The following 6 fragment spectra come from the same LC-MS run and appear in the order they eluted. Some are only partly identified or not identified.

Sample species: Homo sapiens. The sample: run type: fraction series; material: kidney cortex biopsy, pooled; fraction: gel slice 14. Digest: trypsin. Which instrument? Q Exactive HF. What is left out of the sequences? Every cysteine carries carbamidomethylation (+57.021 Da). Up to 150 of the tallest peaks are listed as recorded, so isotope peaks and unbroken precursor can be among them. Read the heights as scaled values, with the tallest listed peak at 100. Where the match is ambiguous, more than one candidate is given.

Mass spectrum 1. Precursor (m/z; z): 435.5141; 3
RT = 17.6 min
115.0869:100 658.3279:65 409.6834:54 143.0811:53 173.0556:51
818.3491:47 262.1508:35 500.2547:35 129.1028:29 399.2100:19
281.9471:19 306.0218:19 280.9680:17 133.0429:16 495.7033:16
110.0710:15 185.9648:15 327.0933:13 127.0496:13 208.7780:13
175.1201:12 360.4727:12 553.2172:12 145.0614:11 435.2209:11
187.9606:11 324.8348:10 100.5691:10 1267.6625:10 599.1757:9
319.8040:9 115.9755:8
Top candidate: AAGDGDCGTTHSR
Match probability: 0.99
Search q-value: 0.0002
Protein match: Triokinase/FMN cyclase (TKFC, Q3LXA3)
Protein positions: 398-410
Ion assignments: 110.07 -> immonium H, 115.09 -> a2, 133.04 -> immonium C(cam), 143.08 -> b2, 145.06 -> internal GD-CO, 173.06 -> internal GD, 175.12 -> y1, 262.15 -> y2, 399.21 -> y3, 409.68 -> y7++, 495.70 -> y9++, 500.25 -> y4, 553.22 -> y10++, 658.33 -> y6, 818.35 -> y7

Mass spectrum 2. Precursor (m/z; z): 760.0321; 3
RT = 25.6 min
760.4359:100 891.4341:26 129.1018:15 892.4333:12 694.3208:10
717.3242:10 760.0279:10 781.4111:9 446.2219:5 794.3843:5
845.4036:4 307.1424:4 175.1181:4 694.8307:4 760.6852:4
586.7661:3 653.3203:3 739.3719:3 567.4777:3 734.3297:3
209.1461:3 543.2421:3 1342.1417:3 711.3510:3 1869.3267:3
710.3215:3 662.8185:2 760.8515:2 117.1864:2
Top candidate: RPM(+15.99)GQMKPDDSKPPVYGACK
Match probability: 0.45
Next best: RPMGQM(+15.99)KPDDSKPPVYGACK - 0.45
Too few site-determining ions to place the modification firmly.
Protein match: Fumarylacetoacetase (FAH, P16930)
Protein positions: 175-194
Ion assignments, assuming the first: 129.10 -> y1-H2O, 307.14 -> y2, 446.22 -> y8++, 543.24 -> internal PDDSK, 586.77 -> b10++, 653.32 -> b6-CH4SO, 694.32 -> b12++, 717.32 -> b6, 734.33 -> b13-NH3++, 760.03 -> precursor+++, 781.41 -> b7-CH4SO, 794.38 -> y7, 845.40 -> b7, 891.43 -> y8, 892.43 -> y8 M+1

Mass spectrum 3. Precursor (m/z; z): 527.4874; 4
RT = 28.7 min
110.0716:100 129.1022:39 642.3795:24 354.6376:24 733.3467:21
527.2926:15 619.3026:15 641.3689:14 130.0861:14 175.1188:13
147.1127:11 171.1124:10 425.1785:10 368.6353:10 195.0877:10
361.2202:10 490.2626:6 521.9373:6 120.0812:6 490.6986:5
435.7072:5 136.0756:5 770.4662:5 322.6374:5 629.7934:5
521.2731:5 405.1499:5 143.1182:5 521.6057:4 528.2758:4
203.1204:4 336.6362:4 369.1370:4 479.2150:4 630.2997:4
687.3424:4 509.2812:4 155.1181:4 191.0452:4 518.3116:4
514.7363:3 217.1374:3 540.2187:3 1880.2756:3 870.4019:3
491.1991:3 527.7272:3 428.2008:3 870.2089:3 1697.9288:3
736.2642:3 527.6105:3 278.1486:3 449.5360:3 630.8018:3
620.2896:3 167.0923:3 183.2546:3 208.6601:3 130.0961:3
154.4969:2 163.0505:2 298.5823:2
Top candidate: HGPM(+15.99)CHLMVASHNEESVR
Match probability: 0.99
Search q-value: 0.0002
Protein match: Hydroxyproline dehydrogenase (PRODH2, Q9UF12)
Protein positions: 349-366
Ion assignments: 110.07 -> immonium H, 143.12 -> internal VA-CO, 167.09 -> a2, 171.11 -> internal VA, 175.12 -> y1, 195.09 -> b2, 361.22 -> y3, 368.64 -> b6++, 369.14 -> b6++ M+1, 425.18 -> b7++, 435.71 -> y7++, 490.26 -> y4, 490.70 -> b8++, 491.20 -> b8++ M+1, 514.74 -> y9++, 619.30 -> y5, 629.79 -> y11++, 630.30 -> y11++ M+1, 630.80 -> y11++ M+2, 733.35 -> y6, 736.26 -> b6, 870.40 -> y7

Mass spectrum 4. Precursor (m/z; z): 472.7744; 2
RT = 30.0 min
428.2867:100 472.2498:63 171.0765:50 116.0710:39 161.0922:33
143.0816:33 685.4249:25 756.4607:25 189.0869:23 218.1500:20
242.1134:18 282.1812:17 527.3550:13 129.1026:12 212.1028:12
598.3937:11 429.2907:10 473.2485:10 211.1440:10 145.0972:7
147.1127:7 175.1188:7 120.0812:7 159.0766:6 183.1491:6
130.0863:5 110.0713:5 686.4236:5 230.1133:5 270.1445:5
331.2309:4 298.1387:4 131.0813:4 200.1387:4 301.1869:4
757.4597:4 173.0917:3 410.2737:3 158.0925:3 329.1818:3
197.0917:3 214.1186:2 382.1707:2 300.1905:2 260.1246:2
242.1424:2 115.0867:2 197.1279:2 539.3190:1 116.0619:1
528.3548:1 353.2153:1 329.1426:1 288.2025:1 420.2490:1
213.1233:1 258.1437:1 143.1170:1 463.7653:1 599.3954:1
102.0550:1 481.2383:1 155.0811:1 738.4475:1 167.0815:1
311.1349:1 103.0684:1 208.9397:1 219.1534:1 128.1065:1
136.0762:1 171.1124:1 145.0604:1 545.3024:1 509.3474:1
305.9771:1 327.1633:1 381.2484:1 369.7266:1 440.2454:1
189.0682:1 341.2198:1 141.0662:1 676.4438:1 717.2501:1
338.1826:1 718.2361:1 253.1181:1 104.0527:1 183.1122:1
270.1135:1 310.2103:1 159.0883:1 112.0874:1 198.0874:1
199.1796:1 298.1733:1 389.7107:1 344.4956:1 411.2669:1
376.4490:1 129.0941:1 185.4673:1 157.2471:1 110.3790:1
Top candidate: TSARTRPR
Match probability: 0.75
Ion assignments: 112.09 -> immonium R-NH3, 158.09 -> y1-NH3, 161.09 -> a2, 171.08 -> b2-H2O, 175.12 -> y1, 189.09 -> b2, 242.11 -> b3-H2O, 260.12 -> b3, 369.73 -> y6-H2O++, 463.77 -> precursor-H2O++, 685.42 -> y5, 686.42 -> y5 M+1, 738.45 -> y6-H2O, 756.46 -> y6, 757.46 -> y6 M+1

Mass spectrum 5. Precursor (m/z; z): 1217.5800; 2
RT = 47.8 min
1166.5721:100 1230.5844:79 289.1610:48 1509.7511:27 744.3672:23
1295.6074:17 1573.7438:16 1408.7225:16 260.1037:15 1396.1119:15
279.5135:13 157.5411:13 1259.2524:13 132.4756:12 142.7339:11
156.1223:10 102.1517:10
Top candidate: VCKDMNLTLEPEIM(+15.99)PAATDNR
Match probability: 0.90
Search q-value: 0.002
Protein match: Aminoacylase-1 (ACY1, Q03154)
Protein positions: 330-350
Ion assignments: 260.10 -> b2, 289.16 -> y2, 744.37 -> y7, 1166.57 -> y11-CH4SO, 1230.58 -> y11, 1509.75 -> y14-CH4SO, 1573.74 -> y14

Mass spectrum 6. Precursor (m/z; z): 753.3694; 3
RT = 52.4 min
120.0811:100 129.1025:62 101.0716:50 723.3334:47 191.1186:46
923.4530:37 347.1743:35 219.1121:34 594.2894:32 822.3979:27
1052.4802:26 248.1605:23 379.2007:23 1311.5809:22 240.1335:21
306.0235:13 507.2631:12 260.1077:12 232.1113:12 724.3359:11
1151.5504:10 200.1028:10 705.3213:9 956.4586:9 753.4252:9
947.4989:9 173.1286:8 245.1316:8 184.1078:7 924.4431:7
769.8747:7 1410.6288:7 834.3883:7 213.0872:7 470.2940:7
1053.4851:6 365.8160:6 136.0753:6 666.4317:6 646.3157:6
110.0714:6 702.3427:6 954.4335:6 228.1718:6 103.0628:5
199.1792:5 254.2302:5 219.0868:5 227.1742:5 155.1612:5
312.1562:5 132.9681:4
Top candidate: FAQMLEKVCVETVESGAMTK
Match probability: 0.99
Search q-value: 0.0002
Protein match: Isocitrate dehydrogenase [NADP], mitochondrial (IDH2, P48735)
Protein positions: 394-413
Ion assignments: 101.07 -> immonium Q, 120.08 -> immonium F, 129.10 -> y1-H2O, 191.12 -> a2, 200.10 -> internal AQ, 219.11 -> b2, 228.17 -> internal KV, 232.11 -> internal QM-CO, 245.13 -> y5-H2O++, 248.16 -> y2, 260.11 -> internal QM, 347.17 -> b3, 379.20 -> y3, 470.29 -> internal LEKV, 507.26 -> y5, 594.29 -> y6, 705.32 -> y7-H2O, 723.33 -> y7, 724.34 -> y7 M+1, 769.87 -> y14++, 822.40 -> y8, 834.39 -> y15++, 923.45 -> y9, 947.50 -> b8, 956.46 -> y17++, 1052.48 -> y10, 1053.49 -> y10 M+1, 1151.55 -> y11, 1311.58 -> y12, 1410.63 -> y13